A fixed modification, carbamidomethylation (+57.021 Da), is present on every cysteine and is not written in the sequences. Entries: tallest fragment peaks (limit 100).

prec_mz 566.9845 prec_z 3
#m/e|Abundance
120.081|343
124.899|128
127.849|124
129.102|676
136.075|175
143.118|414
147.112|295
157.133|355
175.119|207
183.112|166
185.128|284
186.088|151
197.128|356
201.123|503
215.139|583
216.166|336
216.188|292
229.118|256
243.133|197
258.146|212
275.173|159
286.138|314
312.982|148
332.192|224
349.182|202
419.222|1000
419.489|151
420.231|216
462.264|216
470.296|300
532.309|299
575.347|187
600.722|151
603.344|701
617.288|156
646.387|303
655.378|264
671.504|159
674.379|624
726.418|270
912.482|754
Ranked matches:
  KLLDNAAADLAAISGQK [99%]
Modified residues: none
Calculated monoisotopic mass: 1697.9312 Da
Share of listed intensity explained: 45%
Backbone bonds with an ion: 11 of 16
Protein: Large ribosomal subunit protein uL5 (rplE, B4F1J6)
Location: 48-64
Observed mass: 1697.932 Da
Residues whose order the peaks leave open: K1-D4, N5-A6, A8-D9
Fragment matches: 147.112 [y1]; 275.173 [y2]; 332.192 [y3]; 419.222 [y4]; 532.309 [y5]; 603.344 [y6]; 674.379 [y7]; 470.296 [b4]; 655.378 [b6]; 726.418 [b7]; 912.482 [b9]; 129.102 [y1-H2O]; 258.146 [y2-NH3]

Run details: The study's record names Candida albicans and Proteus mirabilis HI4320. Sample conditions: strain: HI4320; medium: KBM cell culture medium; treatment: none (unconditioned medium); time: 5 h. Enzyme: trypsin. Instrument of acquisition: Q Exactive HF.